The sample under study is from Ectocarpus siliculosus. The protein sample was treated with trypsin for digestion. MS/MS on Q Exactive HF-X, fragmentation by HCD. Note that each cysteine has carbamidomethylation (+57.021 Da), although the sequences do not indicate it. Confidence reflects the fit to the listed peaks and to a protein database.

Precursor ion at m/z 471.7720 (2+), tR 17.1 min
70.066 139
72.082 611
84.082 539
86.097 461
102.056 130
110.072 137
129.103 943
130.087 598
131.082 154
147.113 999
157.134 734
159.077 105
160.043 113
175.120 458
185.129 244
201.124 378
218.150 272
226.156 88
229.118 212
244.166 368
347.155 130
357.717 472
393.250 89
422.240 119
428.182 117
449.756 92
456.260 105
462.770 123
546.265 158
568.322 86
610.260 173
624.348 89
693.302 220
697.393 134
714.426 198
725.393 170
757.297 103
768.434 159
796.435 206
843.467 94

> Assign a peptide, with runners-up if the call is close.
* VEARPATAK	0.99

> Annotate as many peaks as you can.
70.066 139 immonium P
72.082 611 immonium V
84.082 539 immonium K-NH3
86.097 461 ?
102.056 130 immonium E
110.072 137 ?
129.103 943 y_1-H2O+
130.087 598 y_1-NH3+
131.082 154 ?
147.113 999 y_1+
157.134 734 ?
159.077 105 ?
160.043 113 ?
175.120 458 ?
185.129 244 ?
201.124 378 a_2+
218.150 272 y_2+
226.156 88 ?
229.118 212 b_2+
244.166 368 ?
347.155 130 ?
357.717 472 y_7++
393.250 89 ?
422.240 119 y_8++
428.182 117 ?
449.756 92 ?
456.260 105 b_4+
462.770 123 parent-H2O++
546.265 158 ?
568.322 86 ?
610.260 173 ?
624.348 89 b_6+
693.302 220 ?
697.393 134 y_7-NH3+
714.426 198 y_7+
725.393 170 b_7+
757.297 103 ?
768.434 159 a_8+
796.435 206 b_8+
843.467 94 y_8+

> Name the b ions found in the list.
b2, b4, b6, b7 and b8.

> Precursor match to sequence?
Error 0.0 ppm vs. calculated m/z 471.7720.

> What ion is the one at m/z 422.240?
m/z 422.240 is y_8++: the last 8 residues (EARPATAK), charge 2+.